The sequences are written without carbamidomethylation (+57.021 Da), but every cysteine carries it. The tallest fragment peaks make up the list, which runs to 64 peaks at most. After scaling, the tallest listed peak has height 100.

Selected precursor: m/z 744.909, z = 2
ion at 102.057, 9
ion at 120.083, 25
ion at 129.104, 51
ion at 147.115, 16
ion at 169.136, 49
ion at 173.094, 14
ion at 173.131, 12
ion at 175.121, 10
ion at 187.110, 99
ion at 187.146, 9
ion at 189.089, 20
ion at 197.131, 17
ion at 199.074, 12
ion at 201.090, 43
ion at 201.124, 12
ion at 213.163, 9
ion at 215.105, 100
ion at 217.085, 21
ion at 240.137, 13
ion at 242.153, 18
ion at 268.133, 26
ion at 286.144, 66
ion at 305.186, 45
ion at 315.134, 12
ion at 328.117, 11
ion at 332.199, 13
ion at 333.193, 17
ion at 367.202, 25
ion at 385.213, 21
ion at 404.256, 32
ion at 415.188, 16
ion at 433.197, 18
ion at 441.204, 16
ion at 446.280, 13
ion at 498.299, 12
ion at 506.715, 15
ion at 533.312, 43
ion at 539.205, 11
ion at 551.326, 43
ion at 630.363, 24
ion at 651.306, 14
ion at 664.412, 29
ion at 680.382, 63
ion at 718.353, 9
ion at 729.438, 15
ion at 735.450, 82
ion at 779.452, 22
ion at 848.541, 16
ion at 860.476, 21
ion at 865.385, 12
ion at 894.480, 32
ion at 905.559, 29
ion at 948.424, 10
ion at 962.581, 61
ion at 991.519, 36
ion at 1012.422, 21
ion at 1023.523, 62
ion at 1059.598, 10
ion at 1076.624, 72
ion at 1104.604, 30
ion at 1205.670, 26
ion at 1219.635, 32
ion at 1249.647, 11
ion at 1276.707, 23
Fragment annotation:
- 147.115: y1 +K
- 332.199: y4 +GAG
- 630.363: y7 +GLQ
- 729.438: y8 +V
- 860.476: y9 +M
- 991.519: y10 +M
- 1104.604: y11 +I
- 286.144: b3 +SPT
- 385.213: b4 +V
- 498.299: b5 +I
- 129.104: y1-H2O
- 187.110: y2-NH3
- 268.133: b3-H2O
- 367.202: b4-H2O
Top candidate: SPTVIMMVGLQGAGK (prob. 0.99)
Mods: none | Formula: C64H113N17O19S2 | Calculated mass: 1487.7840 Da | Bond coverage: 8 of 14 | Precursor neutral mass: 1487.803 Da
Looks chimeric with: DVAENGGIALFVGTK (2+, m/z 745.91): b2 215.105, y3 305.186, y4 404.256, b4 415.188, y5 551.326, y6 664.412, y7 735.450, y8 848.541, y9 905.559, y10 962.581, y11 1076.624, y12 1205.670, y13 1276.707

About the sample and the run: Conditions of this sample: material: bacterial cells; medium: meat simulation medium; time: exponential growth phase. Cleavage enzyme: trypsin. The peptide ions were fragmented by HCD; the mass spectrometer was Q Exactive HF-X.